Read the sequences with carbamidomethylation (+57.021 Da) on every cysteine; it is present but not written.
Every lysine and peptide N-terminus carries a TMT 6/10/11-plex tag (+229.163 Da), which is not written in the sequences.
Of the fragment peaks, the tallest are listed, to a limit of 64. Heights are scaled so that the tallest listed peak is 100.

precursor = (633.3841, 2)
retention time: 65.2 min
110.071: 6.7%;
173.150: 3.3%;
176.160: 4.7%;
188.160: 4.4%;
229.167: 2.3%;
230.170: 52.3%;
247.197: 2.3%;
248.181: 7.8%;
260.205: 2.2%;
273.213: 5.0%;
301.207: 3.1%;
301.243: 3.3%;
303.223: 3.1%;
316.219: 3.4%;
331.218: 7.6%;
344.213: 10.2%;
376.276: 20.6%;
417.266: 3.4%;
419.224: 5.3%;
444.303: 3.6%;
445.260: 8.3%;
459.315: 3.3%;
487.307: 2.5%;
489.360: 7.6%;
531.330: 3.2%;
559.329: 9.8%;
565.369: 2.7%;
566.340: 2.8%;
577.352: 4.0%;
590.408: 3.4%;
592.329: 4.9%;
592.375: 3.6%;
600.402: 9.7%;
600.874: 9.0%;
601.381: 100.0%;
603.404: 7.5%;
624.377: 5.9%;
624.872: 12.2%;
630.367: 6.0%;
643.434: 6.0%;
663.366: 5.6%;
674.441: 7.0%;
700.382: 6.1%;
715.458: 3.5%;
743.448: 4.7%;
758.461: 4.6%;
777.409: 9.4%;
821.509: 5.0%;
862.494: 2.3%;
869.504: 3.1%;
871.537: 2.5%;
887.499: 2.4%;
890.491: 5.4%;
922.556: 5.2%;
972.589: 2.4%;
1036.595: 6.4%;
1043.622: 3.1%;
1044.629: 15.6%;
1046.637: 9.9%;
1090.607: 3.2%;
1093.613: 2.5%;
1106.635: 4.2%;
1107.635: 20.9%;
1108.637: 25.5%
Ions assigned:
| m/z | ion |
|---|---|
| 376.28 | y(1) +K |
| 489.36 | y(2) +I |
| 603.40 | y(3) +N |
| 674.44 | y(4) +A |
| 821.51 | y(5) +F |
| 922.56 | y(6) +T |
| 344.21 | b(1) +N |
| 445.26 | b(2) +T |
| 592.33 | b(3) +F |
| 663.37 | b(4) +A |
| 777.41 | b(5) +N |
| 890.49 | b(6) +I |
| 316.22 | a(1) |
| 417.27 | a(2) |
| 862.49 | a(6) |
| 624.38 | prec-H2O²⁺ |
| 624.87 | prec-NH3²⁺ |
| 230.17 | cleaved tag |
Top candidate: NTFANIK (99%)
Mods: only the fixed ones; Formula: C52[13C]8H98N12[15N]2O15; Calculated mass: 1264.7545 Da; Precursor error: -0.7 ppm; Explained intensity: 33%; Bonds covered: 6 of 6; Measured neutral mass: 1264.754 Da

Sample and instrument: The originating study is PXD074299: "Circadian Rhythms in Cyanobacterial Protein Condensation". The sample was taken from Synechococcus elongatus PCC 7942 = FACHB-805. Conditions of this sample: strain: PCC 7942; time: dusk; extract: soluble supernatant fraction. The proteins had been digested by trypsin. The instrument was Orbitrap Fusion Lumos, and the fragmentation method was HCD.